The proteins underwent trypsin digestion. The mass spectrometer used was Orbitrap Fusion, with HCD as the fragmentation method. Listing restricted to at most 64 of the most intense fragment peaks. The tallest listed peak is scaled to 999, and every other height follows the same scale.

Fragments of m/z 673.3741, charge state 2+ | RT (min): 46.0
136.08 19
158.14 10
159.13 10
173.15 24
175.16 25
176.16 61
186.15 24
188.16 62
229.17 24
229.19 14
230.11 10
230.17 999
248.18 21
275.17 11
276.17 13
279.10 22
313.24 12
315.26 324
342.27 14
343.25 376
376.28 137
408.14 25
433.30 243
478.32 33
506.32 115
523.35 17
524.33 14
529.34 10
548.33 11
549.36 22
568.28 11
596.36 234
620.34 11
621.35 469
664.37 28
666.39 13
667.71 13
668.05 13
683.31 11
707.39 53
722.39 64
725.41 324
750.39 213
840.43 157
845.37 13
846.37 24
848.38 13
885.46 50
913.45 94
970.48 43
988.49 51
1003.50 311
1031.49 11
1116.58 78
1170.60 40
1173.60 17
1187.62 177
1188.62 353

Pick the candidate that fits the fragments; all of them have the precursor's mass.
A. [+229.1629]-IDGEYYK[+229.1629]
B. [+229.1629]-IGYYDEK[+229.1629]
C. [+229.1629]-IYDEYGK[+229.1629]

[+229.1629]-IYDEYGK[+229.1629] (C).

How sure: 99%
Assigned peaks: [(230.17, "intact tag"), (621.35, "b3"), (343.25, "b1"), (315.26, "a1"), (725.41, "y4"), (1003.50, "y6"), (433.30, "y2"), (596.36, "y3"), (750.39, "b4"), (840.43, "y5"), (376.28, "y1"), (506.32, "b2"), (913.45, "b5"), (722.39, "a4"), (707.39, "y4-H2O"), (885.46, "a5"), (970.48, "b6"), (478.32, "a2"), (664.37, "precursor-H2O 2+"), (408.14, "internal YDE"), (279.10, "internal YD"), (136.08, "immonium Y")]